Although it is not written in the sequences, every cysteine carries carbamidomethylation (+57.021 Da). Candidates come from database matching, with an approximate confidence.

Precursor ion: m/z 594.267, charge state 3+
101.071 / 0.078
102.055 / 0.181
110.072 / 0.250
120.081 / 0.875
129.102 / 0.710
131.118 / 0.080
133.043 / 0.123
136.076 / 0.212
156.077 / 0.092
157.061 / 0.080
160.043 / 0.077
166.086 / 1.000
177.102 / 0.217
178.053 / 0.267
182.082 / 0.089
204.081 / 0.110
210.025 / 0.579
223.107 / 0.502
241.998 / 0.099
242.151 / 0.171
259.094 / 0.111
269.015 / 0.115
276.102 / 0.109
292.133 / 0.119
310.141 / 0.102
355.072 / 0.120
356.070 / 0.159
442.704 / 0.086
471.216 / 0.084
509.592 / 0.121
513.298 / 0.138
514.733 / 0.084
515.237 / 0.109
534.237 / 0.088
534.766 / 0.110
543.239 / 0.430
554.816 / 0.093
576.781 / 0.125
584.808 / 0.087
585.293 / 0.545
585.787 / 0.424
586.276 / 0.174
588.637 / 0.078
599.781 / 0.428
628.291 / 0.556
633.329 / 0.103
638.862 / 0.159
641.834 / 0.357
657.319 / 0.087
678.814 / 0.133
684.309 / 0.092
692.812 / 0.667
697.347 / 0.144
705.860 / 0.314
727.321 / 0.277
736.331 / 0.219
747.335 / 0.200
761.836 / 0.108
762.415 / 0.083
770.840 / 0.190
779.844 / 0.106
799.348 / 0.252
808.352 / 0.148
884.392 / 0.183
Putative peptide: GRSSSSGQHGSGLGESSGF, 99%
Mods: none
Elemental formula: C70H109N25O30
Cleavages seen: 11 of 18
Protein: Hornerin (HRNR, Q86YZ3)
Protein's organism: Homo sapiens
Peptide ends: one end was not made by the enzyme
Order taken from the database: G1-Q8
What each peak is: 101.071 is immonium Q; 102.055 is immonium E; 110.072 is immonium H; 120.081 is immonium F; 166.086 is y1; 223.107 is y2; 292.133 is y3-H2O; 310.141 is y3; 442.704 is b9++; 471.216 is b10++; 514.733 is b11++; 515.237 is b11++ iso1; 534.237 is b12-H2O++; 543.239 is b12++; 599.781 is b13++; 628.291 is b14++; 684.309 is b15-NH3++; 692.812 is b15++; 727.321 is b16-H2O++; 736.331 is b16++; 747.335 is b8; 770.840 is b17-H2O++; 779.844 is b17++; 799.348 is b18-H2O++; 808.352 is b18++; 884.392 is b9

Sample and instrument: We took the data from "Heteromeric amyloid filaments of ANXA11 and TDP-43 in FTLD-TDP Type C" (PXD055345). The specimen is from Homo sapiens. Sample details: material: prefrontal cortex, sarkosyl-insoluble filament extract; clinical group: FTLD-TDP type C; extract: sarkosyl-insoluble, chymotrypsin digest; fraction: 1. Protein cleavage by chymotrypsin. Peptides were fragmented with HCD and the spectra were recorded on Q Exactive Plus.